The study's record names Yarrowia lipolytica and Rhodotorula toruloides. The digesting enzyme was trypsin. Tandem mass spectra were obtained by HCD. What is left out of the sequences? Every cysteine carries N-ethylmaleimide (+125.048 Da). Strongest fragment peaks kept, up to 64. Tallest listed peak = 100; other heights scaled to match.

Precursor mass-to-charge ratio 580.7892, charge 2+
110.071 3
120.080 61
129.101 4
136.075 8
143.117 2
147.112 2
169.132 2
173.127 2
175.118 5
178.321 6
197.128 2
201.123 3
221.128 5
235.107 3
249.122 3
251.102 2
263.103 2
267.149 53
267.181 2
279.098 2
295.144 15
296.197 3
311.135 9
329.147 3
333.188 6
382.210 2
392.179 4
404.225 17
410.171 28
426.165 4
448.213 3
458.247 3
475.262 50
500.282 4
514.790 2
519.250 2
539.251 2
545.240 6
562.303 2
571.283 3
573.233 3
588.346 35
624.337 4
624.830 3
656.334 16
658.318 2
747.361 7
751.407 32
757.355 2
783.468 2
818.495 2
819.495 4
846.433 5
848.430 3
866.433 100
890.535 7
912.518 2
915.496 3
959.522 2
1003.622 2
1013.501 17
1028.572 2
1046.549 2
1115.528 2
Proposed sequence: FFDYLAASAR (confident)
PTMs: none
Molecular formula: C55H77N13O15
Precursor mass error: -2.0 ppm
Explained intensity: 77%
Bonds covered: 8 of 9
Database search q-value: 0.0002
Observed mass: 1159.564 Da
Order taken from the database: S8-A9
Annotated peaks: immonium F (120.08); immonium Y (136.08); y1 (175.12); int. FD-CO (235.11); int. DY-CO (251.10); int. FD (263.10); a2 (267.15); int. DY (279.10); b2 (295.14); y3 (333.19); int. DYL (392.18); y4 (404.23); b3 (410.17); int. FDY (426.17); y5 (475.26); int. FDYL (539.25); a4 (545.24); b4 (573.23); y6 (588.35); y7 (751.41); b6 (757.36); y8-H2O (848.43); y8 (866.43); y9 (1013.50)